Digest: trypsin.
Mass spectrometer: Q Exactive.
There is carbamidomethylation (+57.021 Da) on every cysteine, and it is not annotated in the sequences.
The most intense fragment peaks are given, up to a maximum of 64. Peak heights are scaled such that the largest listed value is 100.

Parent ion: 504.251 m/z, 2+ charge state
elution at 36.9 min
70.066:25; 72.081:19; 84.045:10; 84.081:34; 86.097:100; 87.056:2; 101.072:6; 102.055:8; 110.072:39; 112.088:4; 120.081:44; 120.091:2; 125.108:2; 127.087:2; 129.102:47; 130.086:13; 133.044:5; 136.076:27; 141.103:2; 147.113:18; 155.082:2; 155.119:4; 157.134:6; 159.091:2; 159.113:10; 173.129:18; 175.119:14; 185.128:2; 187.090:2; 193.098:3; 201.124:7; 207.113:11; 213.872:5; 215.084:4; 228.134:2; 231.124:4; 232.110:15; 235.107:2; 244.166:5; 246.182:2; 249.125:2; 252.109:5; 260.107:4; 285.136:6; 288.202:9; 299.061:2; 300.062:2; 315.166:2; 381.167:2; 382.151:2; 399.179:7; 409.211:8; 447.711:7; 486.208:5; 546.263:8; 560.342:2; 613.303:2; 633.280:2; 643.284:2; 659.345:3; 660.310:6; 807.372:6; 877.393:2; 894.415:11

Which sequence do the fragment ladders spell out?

The uncharged mass of the precursor at m/z 504.251 (2+) is 1006.487 Da.

The y ions, taken from the C-terminus, build up from water plus a proton (19.018):
y1 147.113: +128.095 = K
y3 409.211: +262.098 = a gap that may be D + F, or M + M (this step gives no order)
y4 546.263: +137.052 = H
y5 660.310: +114.047 = N
y6 807.372: +147.062 = F
y7 894.415: +87.043 = S
Last y ion to whole peptide (MH+): 113.08 = L/I

Partial sequence: LSFNH<262.098>K. L stands for leucine or isoleucine, which have the same mass.

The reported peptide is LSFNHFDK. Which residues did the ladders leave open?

262.098: FD, 262.095 by calculation
Total: 1006.487 Da calculated, 1006.487 Da from the precursor.

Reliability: 99%
Labelled peaks: y1 147.113 | y3 409.211 | y4 546.263 | y5 660.310 | y6 807.372 | y7 894.415 | y7^2 447.711 | b2 201.124 | y1-18 129.102 | y1-17 130.086 | y5-17 643.284 | y7-17 877.393 | a2 173.129 | int. SF-28 207.113 | int. SF 235.107 | int. NH 252.109 | int. HF 285.136 | int. FNH 399.179 | int. SFNH 486.208 | immonium K-17 84.081 | immonium L/I 86.097 | immonium N 87.056 | immonium H 110.072 | immonium F 120.081